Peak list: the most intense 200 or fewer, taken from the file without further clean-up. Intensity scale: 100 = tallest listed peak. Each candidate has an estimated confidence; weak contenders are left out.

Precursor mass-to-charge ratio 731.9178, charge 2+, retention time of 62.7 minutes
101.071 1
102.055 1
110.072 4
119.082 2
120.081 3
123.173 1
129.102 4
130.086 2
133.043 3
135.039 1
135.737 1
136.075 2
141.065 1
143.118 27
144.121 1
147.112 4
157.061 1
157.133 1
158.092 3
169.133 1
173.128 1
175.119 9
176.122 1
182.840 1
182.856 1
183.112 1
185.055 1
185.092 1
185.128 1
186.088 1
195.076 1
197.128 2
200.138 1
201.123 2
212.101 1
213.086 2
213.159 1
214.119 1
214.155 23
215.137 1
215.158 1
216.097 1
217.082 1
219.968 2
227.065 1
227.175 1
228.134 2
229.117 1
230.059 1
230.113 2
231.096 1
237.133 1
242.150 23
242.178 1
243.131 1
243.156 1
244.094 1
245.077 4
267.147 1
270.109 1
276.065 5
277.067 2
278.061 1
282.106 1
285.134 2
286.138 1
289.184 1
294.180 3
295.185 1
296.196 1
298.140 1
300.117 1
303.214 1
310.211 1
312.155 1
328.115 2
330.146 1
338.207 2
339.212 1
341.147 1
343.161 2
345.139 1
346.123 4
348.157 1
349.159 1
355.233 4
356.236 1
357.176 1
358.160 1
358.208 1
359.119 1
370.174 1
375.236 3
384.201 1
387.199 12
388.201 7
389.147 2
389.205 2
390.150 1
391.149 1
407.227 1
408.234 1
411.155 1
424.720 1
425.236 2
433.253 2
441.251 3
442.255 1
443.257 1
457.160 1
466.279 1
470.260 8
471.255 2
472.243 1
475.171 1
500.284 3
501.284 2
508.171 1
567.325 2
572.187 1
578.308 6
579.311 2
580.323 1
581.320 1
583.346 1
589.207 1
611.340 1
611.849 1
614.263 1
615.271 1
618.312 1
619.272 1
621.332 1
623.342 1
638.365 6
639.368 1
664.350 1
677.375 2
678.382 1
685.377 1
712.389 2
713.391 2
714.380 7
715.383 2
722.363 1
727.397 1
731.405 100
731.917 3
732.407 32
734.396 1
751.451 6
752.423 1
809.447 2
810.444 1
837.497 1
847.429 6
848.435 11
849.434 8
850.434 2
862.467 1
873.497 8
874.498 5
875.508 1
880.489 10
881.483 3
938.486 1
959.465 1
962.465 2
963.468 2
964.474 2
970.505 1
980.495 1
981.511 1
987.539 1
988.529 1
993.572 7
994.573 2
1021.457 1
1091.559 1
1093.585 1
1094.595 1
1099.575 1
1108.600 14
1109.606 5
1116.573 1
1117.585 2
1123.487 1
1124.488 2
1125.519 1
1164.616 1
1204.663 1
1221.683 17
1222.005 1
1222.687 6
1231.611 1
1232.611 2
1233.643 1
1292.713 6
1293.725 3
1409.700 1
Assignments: {"147.112": "y1 +K", "303.214": "y2 +R", "466.279": "y3 +Y", "567.325": "y4 +T", "638.365": "y5 +A", "751.451": "y6 +I", "880.489": "y7 +E", "993.572": "y8 +I", "1108.600": "y9 +D", "1221.683": "y10 +L", "611.340": "y10^2", "1292.713": "y11 +A", "242.150": "b2 +[+57.0215]-LA", "355.233": "b3 +L", "470.260": "b4 +D", "583.346": "b5 +I", "712.389": "b6 +E", "129.102": "y1-H2O", "130.086": "y1-NH3", "621.332": "y5-NH3", "1204.663": "y10-NH3", "143.118": "a1", "214.155": "a2", "731.917": "precursor^2", "157.133": "int. AL-CO", "185.128": "int. AL", "201.123": "int. LD-CO", "229.117": "int. LD", "358.160": "int. DIE", "102.055": "imm E", "136.075": "imm Y", "144.121": "a1 M+1", "215.158": "a2 M+1", "356.236": "b3 M+1", "639.368": "y5 M+1", "994.573": "y8 M+1", "1109.606": "y9 M+1", "1222.687": "y10 M+1", "1293.725": "y11 M+1"}
Rank 1: [+57.0215]-LALDIEIATYRK
Probability: 75%
Alternative assignments: nothing close

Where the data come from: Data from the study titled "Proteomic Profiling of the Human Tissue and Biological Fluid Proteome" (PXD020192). Organism: Homo sapiens. The peptides result from digestion with trypsin. Acquisition: HCD on Q Exactive HF.